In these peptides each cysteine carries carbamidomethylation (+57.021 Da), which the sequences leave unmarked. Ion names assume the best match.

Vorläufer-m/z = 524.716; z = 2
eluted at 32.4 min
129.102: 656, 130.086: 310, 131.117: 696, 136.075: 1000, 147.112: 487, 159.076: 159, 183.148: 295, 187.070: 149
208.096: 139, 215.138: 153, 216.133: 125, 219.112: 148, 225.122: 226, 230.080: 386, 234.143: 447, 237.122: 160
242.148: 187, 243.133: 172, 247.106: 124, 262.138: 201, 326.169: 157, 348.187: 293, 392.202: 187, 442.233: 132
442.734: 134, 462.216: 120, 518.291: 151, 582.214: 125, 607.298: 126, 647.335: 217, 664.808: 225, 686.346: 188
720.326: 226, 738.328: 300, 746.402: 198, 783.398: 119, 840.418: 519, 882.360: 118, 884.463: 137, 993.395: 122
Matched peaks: 129.102 y1-H2O, 130.086 y1-NH3, 136.075 immonium Y, 147.112 y1, 247.106 b2-CH4SO, 262.138 y2, 462.216 y4, 720.326 y6-H2O, 738.328 y6
Suggested sequence: YM[Oxidation]FEAEDK, probability 99%
Mods: oxidation on M2
Monoisotopic mass: 1047.4219 Da
Backbone bonds with an ion: 4 of 7
Protein's organism: Mus musculus
Order taken from the database: Y1-M2, F3-E4, A5-E6

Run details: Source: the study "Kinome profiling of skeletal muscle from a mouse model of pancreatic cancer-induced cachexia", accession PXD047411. The sample comes from Mus musculus. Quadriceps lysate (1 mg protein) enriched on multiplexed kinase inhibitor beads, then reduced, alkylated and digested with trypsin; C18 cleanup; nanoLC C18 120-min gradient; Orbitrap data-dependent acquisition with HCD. Sample conditions: strain: C57BL/6J; material: quadriceps muscle; extract: multiplexed kinase inhibitor bead enrichment. Cleavage enzyme: trypsin. Mass spectrometer: Q Exactive HF. Fragmentation method: HCD.